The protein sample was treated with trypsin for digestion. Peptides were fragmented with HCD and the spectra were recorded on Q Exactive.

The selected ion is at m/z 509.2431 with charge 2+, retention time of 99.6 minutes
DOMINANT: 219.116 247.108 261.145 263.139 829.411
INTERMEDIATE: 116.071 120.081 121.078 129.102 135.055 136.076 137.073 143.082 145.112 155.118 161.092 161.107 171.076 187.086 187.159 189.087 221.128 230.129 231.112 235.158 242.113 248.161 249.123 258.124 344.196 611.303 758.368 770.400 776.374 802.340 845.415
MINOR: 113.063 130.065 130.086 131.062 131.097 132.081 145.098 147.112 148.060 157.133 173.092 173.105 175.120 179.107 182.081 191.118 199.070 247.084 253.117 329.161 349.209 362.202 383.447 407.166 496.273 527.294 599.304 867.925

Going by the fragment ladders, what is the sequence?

The precursor appears at m/z 509.2431 with charge 2+; its neutral mass is 1016.472 Da.

Series: y; read from: C-terminus; start: water plus a proton (19.018):
y1 147.112: +128.094 = K
y2 248.161: +101.049 = T
y3 349.209: +101.048 = T
y4 496.273: +147.064 = F
y5 611.303: +115.030 = D
y6 758.368: +147.065 = F
y7 829.411: +71.043 = A
Last y ion to MH+: 188.07 = a gap that fits G + M, or S + T (order open)

Partial sequence: [188.07]AFDFTTK.

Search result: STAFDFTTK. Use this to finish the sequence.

188.07 = ST (calculated 188.080)
Whole peptide: calculated 1016.481 Da, measured 1016.472.

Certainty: fairly confident, 90%
Annotation: {"imm. F": 120.081, "y1-H2O": 129.102, "y1-NH3": 130.086, "y1": 147.112, "a2": 161.092, "b2-H2O": 171.076, "b2": 189.087, "b3-H2O": 242.113, "y2": 248.161, "y3": 349.209, "y4": 496.273, "y5": 611.303, "y6": 758.368, "y7": 829.411}